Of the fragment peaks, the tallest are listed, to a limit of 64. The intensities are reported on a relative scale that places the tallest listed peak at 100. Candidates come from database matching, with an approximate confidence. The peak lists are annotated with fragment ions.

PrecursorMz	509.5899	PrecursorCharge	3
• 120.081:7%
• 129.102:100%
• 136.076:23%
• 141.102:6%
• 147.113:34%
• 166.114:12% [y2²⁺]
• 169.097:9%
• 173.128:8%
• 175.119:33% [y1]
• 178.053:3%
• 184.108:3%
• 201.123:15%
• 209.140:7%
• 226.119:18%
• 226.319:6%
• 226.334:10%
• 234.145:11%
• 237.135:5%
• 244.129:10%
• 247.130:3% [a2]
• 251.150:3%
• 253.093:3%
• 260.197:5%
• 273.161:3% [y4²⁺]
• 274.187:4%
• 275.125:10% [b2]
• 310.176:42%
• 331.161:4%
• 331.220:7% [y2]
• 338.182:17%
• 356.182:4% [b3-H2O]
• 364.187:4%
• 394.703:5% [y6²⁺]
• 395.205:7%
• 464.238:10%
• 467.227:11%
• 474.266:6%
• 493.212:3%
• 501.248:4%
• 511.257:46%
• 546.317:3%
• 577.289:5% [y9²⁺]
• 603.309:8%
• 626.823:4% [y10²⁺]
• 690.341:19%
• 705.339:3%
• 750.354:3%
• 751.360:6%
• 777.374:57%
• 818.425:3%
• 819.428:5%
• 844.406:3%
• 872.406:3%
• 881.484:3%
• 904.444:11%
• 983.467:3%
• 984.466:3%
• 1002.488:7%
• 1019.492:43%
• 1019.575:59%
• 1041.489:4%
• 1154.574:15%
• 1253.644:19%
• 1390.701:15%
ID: HHVLHDQDVDRR [high, 90%]
PTMs: none
Chemical formula: C63H99N25O20
Monoisotopic mass: 1525.7498 Da
Error: -1.3 ppm
Share of listed intensity explained: 11%
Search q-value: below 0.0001
Protein match: 2-oxoglutarate dehydrogenase-like, mitochondrial (Ogdhl, D3ZQD3)
Position in protein: 674-685
Neutral mass: 1525.748 Da

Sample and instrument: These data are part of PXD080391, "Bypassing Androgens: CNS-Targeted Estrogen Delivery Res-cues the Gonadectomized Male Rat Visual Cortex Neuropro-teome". Species sampled: Rattus norvegicus. Sample details: strain: Brown Norway; material: visual cortex; treatment: orchiectomy. The digest was prepared with trypsin. The spectra were recorded on Orbitrap Exploris 480.